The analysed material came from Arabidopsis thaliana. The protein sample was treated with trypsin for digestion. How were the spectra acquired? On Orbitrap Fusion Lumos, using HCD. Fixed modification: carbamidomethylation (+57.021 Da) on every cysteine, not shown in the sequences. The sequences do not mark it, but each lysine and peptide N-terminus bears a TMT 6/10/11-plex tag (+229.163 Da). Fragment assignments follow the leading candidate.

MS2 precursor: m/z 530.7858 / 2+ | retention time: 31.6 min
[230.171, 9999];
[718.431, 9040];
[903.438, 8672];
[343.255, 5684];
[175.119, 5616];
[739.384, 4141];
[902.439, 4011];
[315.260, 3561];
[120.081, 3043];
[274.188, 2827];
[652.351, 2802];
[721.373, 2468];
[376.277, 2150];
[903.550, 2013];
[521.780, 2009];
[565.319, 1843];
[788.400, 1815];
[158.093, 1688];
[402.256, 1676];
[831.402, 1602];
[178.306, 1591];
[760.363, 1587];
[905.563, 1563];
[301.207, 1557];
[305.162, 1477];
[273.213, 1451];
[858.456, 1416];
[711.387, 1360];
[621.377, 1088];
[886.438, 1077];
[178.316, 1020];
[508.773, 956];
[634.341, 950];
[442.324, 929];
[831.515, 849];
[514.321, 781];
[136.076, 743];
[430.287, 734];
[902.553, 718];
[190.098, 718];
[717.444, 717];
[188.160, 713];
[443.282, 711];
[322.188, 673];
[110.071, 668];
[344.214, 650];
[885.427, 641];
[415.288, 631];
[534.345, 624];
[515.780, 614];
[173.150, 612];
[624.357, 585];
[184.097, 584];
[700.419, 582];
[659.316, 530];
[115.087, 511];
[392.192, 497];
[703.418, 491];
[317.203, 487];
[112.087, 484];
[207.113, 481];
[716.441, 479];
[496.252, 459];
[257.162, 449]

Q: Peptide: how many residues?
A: Residue count: 7.

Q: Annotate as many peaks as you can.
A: 112.087 = immonium R-NH3, 120.081 = immonium F, 136.076 = immonium Y, 158.093 = y1-NH3, 175.119 = y1, 230.171 = whole tag, 273.213 = a1, 301.207 = b1, 305.162 = y2-NH3, 322.188 = y2, 392.192 = y3-NH3, 402.256 = b2, 496.252 = y4, 521.780 = precursor-H2O++, 565.319 = b3, 624.357 = a4, 634.341 = b4-H2O, 652.351 = b4, 659.316 = y5, 711.387 = a5, 721.373 = b5-H2O, 739.384 = b5, 760.363 = y6

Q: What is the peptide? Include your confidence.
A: ATYSSFR
Estimated confidence: confident, 99%

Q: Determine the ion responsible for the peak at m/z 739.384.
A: m/z 739.384, ion b5, the first 5 residues (ATYSS), charge 1+.